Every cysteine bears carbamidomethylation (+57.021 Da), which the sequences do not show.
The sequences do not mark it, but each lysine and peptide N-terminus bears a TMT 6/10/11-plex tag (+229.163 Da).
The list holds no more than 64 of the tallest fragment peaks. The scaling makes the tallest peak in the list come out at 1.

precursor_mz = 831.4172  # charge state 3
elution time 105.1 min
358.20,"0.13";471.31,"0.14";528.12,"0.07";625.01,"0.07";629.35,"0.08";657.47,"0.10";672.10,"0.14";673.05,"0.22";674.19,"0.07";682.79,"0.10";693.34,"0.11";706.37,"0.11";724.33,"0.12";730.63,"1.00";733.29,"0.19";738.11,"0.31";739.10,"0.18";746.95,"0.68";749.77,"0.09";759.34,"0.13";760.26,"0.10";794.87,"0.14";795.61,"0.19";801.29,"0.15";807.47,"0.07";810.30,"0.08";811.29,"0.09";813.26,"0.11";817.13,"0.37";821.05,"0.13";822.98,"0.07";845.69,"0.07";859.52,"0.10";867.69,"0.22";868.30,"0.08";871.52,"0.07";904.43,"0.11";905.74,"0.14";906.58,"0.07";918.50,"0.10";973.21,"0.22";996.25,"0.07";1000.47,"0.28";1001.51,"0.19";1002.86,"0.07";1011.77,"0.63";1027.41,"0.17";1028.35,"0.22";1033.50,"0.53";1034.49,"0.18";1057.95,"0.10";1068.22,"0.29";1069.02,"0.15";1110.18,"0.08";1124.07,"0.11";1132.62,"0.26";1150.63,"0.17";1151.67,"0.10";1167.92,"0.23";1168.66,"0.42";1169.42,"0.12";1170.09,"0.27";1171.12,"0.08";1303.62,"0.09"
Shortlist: unknown

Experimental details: Sample: Homo sapiens. Sample conditions: fraction: 5. Proteins were digested with trypsin. Instrument: Orbitrap Fusion Lumos (fragmentation by CID). The fragment scans are low resolution (about ±0.5 m/z).